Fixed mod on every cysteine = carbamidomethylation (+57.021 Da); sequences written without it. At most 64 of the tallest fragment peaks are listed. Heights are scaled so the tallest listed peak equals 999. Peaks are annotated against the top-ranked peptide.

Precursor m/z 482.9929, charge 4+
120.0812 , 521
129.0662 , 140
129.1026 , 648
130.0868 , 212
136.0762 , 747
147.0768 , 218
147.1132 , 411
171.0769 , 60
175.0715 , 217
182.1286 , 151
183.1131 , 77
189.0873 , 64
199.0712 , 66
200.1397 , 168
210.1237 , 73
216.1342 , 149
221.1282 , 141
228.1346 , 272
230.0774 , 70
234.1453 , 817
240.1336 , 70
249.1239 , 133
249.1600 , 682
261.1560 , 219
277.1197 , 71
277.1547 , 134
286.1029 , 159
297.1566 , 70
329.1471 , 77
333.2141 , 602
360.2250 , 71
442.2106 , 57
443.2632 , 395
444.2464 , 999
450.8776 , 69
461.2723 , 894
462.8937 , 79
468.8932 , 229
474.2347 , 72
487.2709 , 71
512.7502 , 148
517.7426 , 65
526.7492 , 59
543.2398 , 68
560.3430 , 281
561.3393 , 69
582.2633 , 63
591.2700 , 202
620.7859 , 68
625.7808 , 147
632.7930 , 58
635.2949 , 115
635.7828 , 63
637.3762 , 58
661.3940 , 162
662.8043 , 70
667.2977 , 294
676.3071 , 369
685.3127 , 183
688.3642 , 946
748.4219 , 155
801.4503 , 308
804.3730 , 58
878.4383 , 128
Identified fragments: 120.0812 [imm(F)]; 129.1026 [y(1)-H2O]; 130.0868 [y(1)-NH3]; 147.0768 [a(2)]; 147.1132 [y(1)]; 171.0769 [int ST-H2O]; 175.0715 [b(2)]; 189.0873 [int ST]; 200.1397 [int VQ-CO]; 216.1342 [y(2)-H2O]; 221.1282 [int TF-CO]; 228.1346 [int VQ]; 234.1453 [y(2)]; 249.1239 [int TF]; 277.1197 [int FE]; 286.1029 [b(3)-H2O]; 333.2141 [y(3)]; 443.2632 [y(4)-H2O]; 444.2464 [y(4)-NH3]; 461.2723 [y(4)]; 517.7426 [b(9)-H2O^2+]; 526.7492 [b(9)^2+]; 543.2398 [b(5)-H2O]; 560.3430 [y(5)]; 582.2633 [b(10)-H2O^2+]; 591.2700 [b(10)^2+]; 625.7808 [b(11)-H2O^2+]; 661.3940 [y(6)]; 676.3071 [b(12)-H2O^2+]; 685.3127 [b(12)^2+]; 748.4219 [y(7)]; 804.3730 [b(7)]
Hits:
1. SSEKEKDTFESTVQVSK - confident
Modified residues: none
Bonds covered: 10 of 16
Source protein: Phosphatidylinositol-3,5-bisphosphate 3-phosphatase MTMR14 (MTMR14, Q8NCE2)
Position in protein: 96-112
Neutral mass: 1927.942 Da

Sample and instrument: The sample was obtained from Homo sapiens. Fragmentation was carried out by HCD.